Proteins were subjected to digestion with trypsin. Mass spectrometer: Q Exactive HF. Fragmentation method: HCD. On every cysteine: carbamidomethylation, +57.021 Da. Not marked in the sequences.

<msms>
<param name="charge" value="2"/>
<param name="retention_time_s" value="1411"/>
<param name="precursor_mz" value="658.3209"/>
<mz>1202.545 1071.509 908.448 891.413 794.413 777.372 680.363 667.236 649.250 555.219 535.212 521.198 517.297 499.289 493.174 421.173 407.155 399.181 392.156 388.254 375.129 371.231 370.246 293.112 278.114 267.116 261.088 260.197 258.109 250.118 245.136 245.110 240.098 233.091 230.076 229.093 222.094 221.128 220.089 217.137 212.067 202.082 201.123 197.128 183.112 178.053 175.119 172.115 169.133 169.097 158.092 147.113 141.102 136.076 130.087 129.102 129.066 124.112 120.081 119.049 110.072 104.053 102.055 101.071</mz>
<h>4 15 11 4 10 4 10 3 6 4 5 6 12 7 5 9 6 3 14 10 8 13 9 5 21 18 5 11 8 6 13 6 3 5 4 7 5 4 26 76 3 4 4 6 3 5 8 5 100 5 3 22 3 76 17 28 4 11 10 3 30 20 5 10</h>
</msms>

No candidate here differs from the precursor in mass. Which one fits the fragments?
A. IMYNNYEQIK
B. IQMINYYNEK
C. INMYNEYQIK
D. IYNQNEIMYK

The answer is A. Ion matches (b and y): 10 for A, 2 for B, 6 for C and 2 for D.

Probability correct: 0.99
Fragment matches: y1 +K at 147.113, y2 +I at 260.197, y3 +Q at 388.254, y4 +E at 517.297, y5 +Y at 680.363, y6 +N at 794.413, y7 +N at 908.448, y8 +Y at 1071.509, y9 +M at 1202.545, b2 +IM at 245.136, y1-H2O at 129.102, y1-NH3 at 130.087, y3-H2O at 370.246, y3-NH3 at 371.231, y4-H2O at 499.289, y6-NH3 at 777.372, y7-NH3 at 891.413, a2 at 217.137, internal-NN at 229.093, internal-EQ-H2O at 240.098, internal-YN-CO at 250.118, internal-EQ at 258.109, internal-YN at 278.114, internal-YE at 293.112, internal-YNN at 392.156, internal-NYE at 407.155, internal-YEQ at 421.173, internal-NNYE at 521.198, internal-NYEQ at 535.212, internal-YNNY at 555.219, imm. Q at 101.071, imm. E at 102.055, imm. M at 104.053, imm. Y at 136.076